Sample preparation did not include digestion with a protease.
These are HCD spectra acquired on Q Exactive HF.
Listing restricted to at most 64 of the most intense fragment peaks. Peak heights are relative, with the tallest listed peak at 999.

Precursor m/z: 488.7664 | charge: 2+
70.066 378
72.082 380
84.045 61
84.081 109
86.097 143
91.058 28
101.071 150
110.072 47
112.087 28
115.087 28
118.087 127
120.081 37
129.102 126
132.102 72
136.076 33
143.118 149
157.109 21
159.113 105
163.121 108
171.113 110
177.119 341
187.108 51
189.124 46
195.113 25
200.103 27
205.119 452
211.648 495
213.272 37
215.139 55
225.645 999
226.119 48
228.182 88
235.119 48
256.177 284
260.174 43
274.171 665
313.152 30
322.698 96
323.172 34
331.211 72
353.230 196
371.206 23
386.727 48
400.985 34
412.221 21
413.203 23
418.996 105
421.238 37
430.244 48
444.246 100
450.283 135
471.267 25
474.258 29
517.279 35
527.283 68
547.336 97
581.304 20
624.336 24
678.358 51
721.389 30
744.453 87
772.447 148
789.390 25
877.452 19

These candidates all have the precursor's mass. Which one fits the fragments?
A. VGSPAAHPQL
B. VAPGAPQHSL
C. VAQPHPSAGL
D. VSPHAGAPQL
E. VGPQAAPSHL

VAQPHPSAGL, listed as C. b and y ions with a match: 3 for A, 4 for B, 7 for C, 3 for D and 2 for E.

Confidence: 0.99
Fragment matches: 70.066 is immonium P; 72.082 is immonium V; 84.045 is immonium Q-NH3; 86.097 is immonium L/I; 101.071 is immonium Q; 110.072 is immonium H; 132.102 is y1; 143.118 is a2; 171.113 is b2; 189.124 is y2; 313.152 is int PSAG; 444.246 is y5; 581.304 is y6; 678.358 is y7; 789.390 is y8-NH3; 877.452 is y9
Apparently also in the isolation window: RVPPPPQSV [z=2] - 118.087 is y1; 205.119 is y2; 256.177 is b2; 353.230 is b3; 450.283 is b4; 527.283 is y5; 547.336 is b5; 624.336 is y6; 721.389 is y7; 772.447 is b7